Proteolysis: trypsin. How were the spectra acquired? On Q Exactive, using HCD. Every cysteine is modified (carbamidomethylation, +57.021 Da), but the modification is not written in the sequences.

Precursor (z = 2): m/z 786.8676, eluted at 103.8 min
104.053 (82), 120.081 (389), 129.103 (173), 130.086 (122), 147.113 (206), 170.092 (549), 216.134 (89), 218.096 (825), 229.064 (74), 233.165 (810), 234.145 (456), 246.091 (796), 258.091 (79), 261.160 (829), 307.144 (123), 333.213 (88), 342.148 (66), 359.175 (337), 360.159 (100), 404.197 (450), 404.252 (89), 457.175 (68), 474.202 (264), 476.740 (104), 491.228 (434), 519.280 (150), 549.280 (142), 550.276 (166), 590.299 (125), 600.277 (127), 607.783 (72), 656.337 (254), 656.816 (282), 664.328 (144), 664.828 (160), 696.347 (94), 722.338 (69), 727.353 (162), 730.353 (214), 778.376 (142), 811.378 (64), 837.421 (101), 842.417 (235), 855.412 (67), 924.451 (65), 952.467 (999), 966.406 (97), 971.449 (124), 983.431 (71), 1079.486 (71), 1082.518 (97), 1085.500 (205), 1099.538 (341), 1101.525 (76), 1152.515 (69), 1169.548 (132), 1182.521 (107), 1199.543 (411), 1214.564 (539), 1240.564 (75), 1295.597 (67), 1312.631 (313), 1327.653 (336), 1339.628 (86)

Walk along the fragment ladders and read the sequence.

The uncharged mass of the precursor at m/z 786.8676 (2+) is 1571.721 Da.

Start at 19.018 (water plus a proton) and follow the y series from the C-terminus:
y1 147.113: +128.095 = K
y2 307.144: +160.031 = C(+57.02)
y3 404.197: +97.053 = P
y4 491.228: +87.031 = S
y5 590.299: +99.071 = V
y6 727.353: +137.054 = H
y7 855.412: +128.059 = Q
y8 952.467: +97.055 = P
y9 1099.538: +147.071 = F
y10 1214.564: +115.026 = D
y11 1327.653: +113.089 = L/I
Delta (MH+ - last y): 245.07 = a gap consistent with M + N

The b series goes from the N-terminus, and its starting value is a proton (1.007):
b2 246.091: +245.084 = a gap consistent with M + N
b3 359.175: +113.084 = L/I
b4 474.202: +115.027 = D
b? 1082.518: +608.316 = a gap of unknown composition
b? 1169.548: +87.030 = S
The whole peptide (MH+ - H2O) lies 385.17 above the last b ion, matching a gap of unknown composition

Sequence with mass gaps: <gap 245.084>LDFPQHVSPCK. Each L may be isoleucine.

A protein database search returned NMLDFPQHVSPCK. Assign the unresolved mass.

The gap of 245.084 is NM, calculated 245.083.
The peptide's calculated mass is 1571.722 Da.

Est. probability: 99%
Peak assignments: 104.053 (immonium M), 120.081 (immonium F), 129.103 (y1-H2O+), 130.086 (y1-NH3+), 147.113 (y1+), 218.096 (a2+), 229.064 (b2-NH3+), 246.091 (b2+), 258.091 (internal-PC), 307.144 (y2+), 342.148 (b3-NH3+), 359.175 (b3+), 360.159 (internal-MLD), 404.197 (y3+), 457.175 (b4-NH3+), 474.202 (b4+), 476.740 (y8++), 491.228 (y4+), 549.280 (internal-PQHVS), 550.276 (y9++), 590.299 (y5+), 607.783 (y10++), 664.328 (y11++), 664.828 (y11++ isotope), 727.353 (y6+), 855.412 (y7+), 952.467 (y8+), 966.406 (b8-NH3+), 1082.518 (b9+), 1099.538 (y9+), 1152.515 (b10-NH3+), 1169.548 (b10+), 1214.564 (y10+), 1327.653 (y11+)
Likely co-fragmented peptide: LFINNEWHDAVSK, 2+, precursor 786.89. Ions: 234.145 (y2+), 261.160 (b2+), 333.213 (y3+), 404.252 (y4+), 519.280 (y5+), 656.337 (y6+), 842.417 (y7+), 1085.500 (y9+), 1199.543 (y10+), 1312.631 (y11+)